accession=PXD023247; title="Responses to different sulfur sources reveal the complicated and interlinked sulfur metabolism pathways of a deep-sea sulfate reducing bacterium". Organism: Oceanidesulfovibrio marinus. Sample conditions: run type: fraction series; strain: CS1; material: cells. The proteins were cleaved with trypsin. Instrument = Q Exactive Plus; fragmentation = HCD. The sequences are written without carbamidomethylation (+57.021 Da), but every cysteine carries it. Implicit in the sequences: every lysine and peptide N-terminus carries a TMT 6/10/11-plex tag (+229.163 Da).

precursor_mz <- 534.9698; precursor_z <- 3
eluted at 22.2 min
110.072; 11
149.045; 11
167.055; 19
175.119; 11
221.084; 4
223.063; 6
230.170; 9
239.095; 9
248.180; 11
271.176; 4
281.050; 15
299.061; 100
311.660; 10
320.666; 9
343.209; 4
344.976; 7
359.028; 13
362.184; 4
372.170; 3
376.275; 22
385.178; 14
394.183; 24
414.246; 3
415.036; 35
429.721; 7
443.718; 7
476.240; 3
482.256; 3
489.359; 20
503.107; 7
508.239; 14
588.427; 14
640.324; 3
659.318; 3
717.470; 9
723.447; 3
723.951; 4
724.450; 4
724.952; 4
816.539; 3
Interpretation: DHGTM[Oxidation]VEVIK, almost certain, 99%
Mods: oxidation on M5 | Elemental formula: C64[13C]8H121N15[15N]2O21S | Monoisotopic mass: 1601.8853 Da | Precursor mass error: +1.4 ppm | Matched intensity: 37% | Measured neutral mass: 1601.888 Da | Order not shown by the fragments: D1-H2, G3-T4
Annotated peaks: 394.18 [b5 2+], 376.28 [y1], 489.36 [y2], 588.43 [y3], 385.18 [b5-H2O 2+], 508.24 [b7 2+], 110.07 [immonium H], 311.66 [b4-H2O 2+], 320.67 [b4 2+], 717.47 [y4], 230.17 [tag ion], 443.72 [b6 2+], 816.54 [y5], 640.32 [b4], 482.26 [b2]